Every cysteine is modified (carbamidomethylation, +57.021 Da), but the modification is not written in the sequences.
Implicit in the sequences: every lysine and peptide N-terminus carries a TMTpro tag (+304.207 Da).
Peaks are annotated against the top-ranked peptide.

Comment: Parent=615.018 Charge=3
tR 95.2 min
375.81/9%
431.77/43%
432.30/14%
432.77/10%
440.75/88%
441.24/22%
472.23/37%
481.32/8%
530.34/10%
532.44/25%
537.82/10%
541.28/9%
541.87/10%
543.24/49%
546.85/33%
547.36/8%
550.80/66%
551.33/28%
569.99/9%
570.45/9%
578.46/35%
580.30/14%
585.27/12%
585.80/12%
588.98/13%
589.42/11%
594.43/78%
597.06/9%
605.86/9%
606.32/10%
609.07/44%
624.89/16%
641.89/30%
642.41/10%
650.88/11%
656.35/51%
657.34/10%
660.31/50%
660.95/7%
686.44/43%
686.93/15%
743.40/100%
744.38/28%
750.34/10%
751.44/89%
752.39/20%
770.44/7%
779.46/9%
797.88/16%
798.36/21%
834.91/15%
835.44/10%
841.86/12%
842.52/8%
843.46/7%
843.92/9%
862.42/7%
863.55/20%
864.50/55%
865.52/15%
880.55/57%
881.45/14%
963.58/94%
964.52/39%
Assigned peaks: 472.23 (y4), 543.24 (y5), 656.35 (y6), 743.40 (y7), 880.55 (y8), 440.75 (y8++), 546.85 (y10++), 660.95 (y12++), 751.44 (b4), 864.50 (b5), 963.58 (b6), 550.80 (b7++), 594.43 (b8++), 650.88 (b9++), 686.44 (b10++), 770.44 (b12++), 834.91 (b13++), 862.42 (y8-H2O), 609.07 (parent-H2O+++), 657.34 (y6 iso1), 744.38 (y7 iso1), 752.39 (b4 iso1), 865.52 (b5 iso1), 881.45 (y8 iso1), 964.52 (b6 iso1)
Peptide: AFLDLVHSLAPAER (near certain, 99%)
Formula: C78[13C]7H136N20[15N]2O23
Calculated monoisotopic mass: 1842.0324 Da
Explained intensity: 64%
Bond coverage: 10 of 13
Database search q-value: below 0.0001
Taxon: Streptomyces formicae
Precursor neutral mass: 1842.032 Da
Residues whose order the peaks leave open: A1-F2, L3-D4, P11-A12

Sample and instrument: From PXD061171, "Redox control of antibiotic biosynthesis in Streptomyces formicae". Taxon: Streptomyces formicae. The digesting enzyme was trypsin. Fragmentation was carried out by CID, with Orbitrap Eclipse as the instrument. Expect fragment mass errors of up to 0.5 m/z.